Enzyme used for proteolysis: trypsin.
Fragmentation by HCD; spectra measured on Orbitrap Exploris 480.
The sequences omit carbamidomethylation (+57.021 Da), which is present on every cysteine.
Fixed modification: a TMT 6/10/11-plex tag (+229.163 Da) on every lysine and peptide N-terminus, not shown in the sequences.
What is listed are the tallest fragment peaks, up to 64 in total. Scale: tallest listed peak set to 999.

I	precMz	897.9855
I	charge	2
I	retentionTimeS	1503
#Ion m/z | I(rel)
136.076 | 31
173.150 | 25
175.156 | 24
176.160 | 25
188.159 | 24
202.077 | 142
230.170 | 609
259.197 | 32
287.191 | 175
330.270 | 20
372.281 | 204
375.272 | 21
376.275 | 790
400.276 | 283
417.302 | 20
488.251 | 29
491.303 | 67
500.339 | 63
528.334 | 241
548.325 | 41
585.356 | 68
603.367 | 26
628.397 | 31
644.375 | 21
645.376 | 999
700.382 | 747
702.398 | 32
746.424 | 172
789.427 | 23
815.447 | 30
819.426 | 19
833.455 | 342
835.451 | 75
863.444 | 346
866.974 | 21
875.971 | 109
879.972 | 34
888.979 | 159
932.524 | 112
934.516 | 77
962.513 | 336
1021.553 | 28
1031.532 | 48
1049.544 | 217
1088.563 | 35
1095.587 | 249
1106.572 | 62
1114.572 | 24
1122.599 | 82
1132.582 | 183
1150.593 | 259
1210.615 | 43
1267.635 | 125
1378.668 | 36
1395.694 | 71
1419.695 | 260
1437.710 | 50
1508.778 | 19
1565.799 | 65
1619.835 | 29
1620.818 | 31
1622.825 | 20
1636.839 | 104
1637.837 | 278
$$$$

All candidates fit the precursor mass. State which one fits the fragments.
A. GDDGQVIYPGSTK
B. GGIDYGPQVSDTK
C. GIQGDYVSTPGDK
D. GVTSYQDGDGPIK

C. Matching the b and y ions to the spectrum gives 4 for A, 4 for B, 22 for C and 4 for D.

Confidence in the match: almost certain
Labelled peaks:
| m/z | ion |
|---|---|
| 136.076 | immonium Y |
| 230.170 | tag ion |
| 259.197 | a1 |
| 287.191 | b1 |
| 372.281 | a2 |
| 376.275 | y1 |
| 400.276 | b2 |
| 491.303 | y2 |
| 500.339 | a3 |
| 528.334 | b3 |
| 548.325 | y3 |
| 585.356 | b4 |
| 645.376 | y4 |
| 700.382 | b5 |
| 746.424 | y5 |
| 815.447 | y6-H2O |
| 833.455 | y6 |
| 835.451 | a6 |
| 863.444 | b6 |
| 888.979 | parent-H2O²⁺ |
| 932.524 | y7 |
| 934.516 | a7 |
| 962.513 | b7 |
| 1021.553 | a8 |
| 1031.532 | b8-H2O |
| 1049.544 | b8 |
| 1095.587 | y8 |
| 1122.599 | a9 |
| 1132.582 | b9-H2O |
| 1150.593 | b9 |
| 1210.615 | y9 |
| 1267.635 | y10 |
| 1378.668 | y11-NH3 |
| 1395.694 | y11 |
| 1419.695 | b12 |
| 1508.778 | y12 |